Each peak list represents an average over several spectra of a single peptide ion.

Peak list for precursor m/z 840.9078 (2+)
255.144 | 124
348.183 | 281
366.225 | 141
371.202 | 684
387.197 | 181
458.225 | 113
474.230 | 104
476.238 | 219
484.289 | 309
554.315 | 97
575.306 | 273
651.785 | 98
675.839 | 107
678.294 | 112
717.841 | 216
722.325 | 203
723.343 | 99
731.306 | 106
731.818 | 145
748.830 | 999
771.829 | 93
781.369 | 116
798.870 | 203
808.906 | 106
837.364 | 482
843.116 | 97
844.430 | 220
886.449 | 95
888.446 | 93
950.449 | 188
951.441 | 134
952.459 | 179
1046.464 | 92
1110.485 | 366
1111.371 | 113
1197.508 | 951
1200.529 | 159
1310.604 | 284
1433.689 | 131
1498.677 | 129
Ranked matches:
* ALWLSC(+57.02)LDM(+15.99)VQSNK: 99%
Modified residues: carbamidomethylation on C6 and oxidation on M9; Calculated monoisotopic mass: 1679.8011 Da; Backbone bonds with an ion: 9 of 13; Order not fixed by the main ion series: A1-L2, D8-M9, S12-K14
What each peak is:
255.144 | 124 ?
348.183 | 281 y3
366.225 | 141 ?
371.202 | 684 b3
387.197 | 181 internal-WLS
458.225 | 113 y4-H2O
474.230 | 104 internal-LSC(+57.02)L
476.238 | 219 y4
484.289 | 309 b4
554.315 | 97 ?
575.306 | 273 y5
651.785 | 98 ?
675.839 | 107 ?
678.294 | 112 ?
717.841 | 216 ?
722.325 | 203 ?
723.343 | 99 ?
731.306 | 106 ?
731.818 | 145 ?
748.830 | 999 y12^2
771.829 | 93 ?
781.369 | 116 ?
798.870 | 203 ?
808.906 | 106 precursor-CH4SO^2
837.364 | 482 y7
843.116 | 97 ?
844.430 | 220 b7
886.449 | 95 y8-CH4SO
888.446 | 93 ?
950.449 | 188 y8
951.441 | 134 y8+i
952.459 | 179 ?
1046.464 | 92 ?
1110.485 | 366 y9
1111.371 | 113 ?
1197.508 | 951 y10
1200.529 | 159 ?
1310.604 | 284 y11
1433.689 | 131 ?
1498.677 | 129 ?

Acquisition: Biological source: Zea mays. Fragmented by CID.